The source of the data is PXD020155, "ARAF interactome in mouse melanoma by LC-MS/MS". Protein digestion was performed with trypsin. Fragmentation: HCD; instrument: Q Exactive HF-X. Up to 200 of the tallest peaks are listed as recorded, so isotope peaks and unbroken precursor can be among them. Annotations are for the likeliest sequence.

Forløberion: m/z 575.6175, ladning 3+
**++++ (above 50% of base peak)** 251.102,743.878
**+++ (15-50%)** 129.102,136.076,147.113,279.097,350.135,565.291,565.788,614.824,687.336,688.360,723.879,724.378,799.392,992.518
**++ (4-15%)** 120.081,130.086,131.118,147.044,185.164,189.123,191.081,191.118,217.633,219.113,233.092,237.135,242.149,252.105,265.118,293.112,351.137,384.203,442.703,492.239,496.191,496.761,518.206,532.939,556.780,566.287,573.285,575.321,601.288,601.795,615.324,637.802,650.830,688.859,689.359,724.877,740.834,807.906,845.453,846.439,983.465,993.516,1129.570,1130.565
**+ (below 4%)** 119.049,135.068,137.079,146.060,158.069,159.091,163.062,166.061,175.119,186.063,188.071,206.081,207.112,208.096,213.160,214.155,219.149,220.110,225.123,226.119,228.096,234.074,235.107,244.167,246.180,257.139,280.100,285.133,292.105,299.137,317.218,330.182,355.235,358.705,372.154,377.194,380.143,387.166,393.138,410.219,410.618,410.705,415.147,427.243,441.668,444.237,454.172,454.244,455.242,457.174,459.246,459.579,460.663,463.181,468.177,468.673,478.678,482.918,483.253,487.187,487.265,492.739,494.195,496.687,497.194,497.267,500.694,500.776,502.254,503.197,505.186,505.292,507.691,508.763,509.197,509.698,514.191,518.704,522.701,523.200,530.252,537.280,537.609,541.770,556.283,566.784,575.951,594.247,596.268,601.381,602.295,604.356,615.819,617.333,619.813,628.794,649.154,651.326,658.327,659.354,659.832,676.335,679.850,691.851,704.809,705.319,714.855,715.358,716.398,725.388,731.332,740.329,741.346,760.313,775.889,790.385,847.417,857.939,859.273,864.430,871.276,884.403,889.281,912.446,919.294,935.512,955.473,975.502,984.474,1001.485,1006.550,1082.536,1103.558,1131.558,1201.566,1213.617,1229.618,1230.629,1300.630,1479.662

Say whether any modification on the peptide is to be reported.
Nope.

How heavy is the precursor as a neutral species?
1723.831 Da, from (m/z − 1.00728) × 3.

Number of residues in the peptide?
Residues: 15.

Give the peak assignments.
147.113,y1
246.180,y2
317.218,y3
601.381,y6
716.398,y7
358.705,y7 2+
845.453,y8
992.518,y9
496.761,y9 2+
1129.570,y10
565.291,y10 2+
614.824,y11 2+
688.360,y12 2+
723.879,y13 2+
482.918,y13 3+
279.097,b2
350.135,b3
596.268,b5
704.809,b12 2+
1479.662,b13
740.329,b13 2+
129.102,y1-H2O
130.086,y1-NH3
975.502,y9-NH3
556.283,y10-H2O 2+
556.780,y10-NH3 2+
679.850,y12-NH3 2+
715.358,y13-NH3 2+
731.332,b13-H2O 2+
251.102,a2
191.118,int AF-CO
207.112,int YA-CO
219.113,int AF
235.107,int YA
237.135,int VH
242.149,int AAV
257.139,int HF-CO
285.133,int HF
384.203,int FVH
455.242,int AFVH
120.081,Imm-F
136.076,Imm-Y
137.079,Imm-Y isotope
252.105,a2 isotope
280.100,b2 isotope
351.137,b3 isotope
483.253,y13 3+ isotope
497.267,y9 2+ isotope
565.788,y10 2+ isotope
566.287,y10 2+ 2nd isotope
566.784,y10 2+ 3rd isotope
615.324,y11 2+ isotope
688.859,y12 2+ isotope
689.359,y12 2+ 2nd isotope
724.378,y13 2+ isotope
724.877,y13 2+ 2nd isotope
740.834,b13 2+ isotope
993.516,y9 isotope
1130.565,y10 isotope

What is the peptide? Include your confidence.
DYAFVHFEDRGAAVK
Chance of being right: 0.99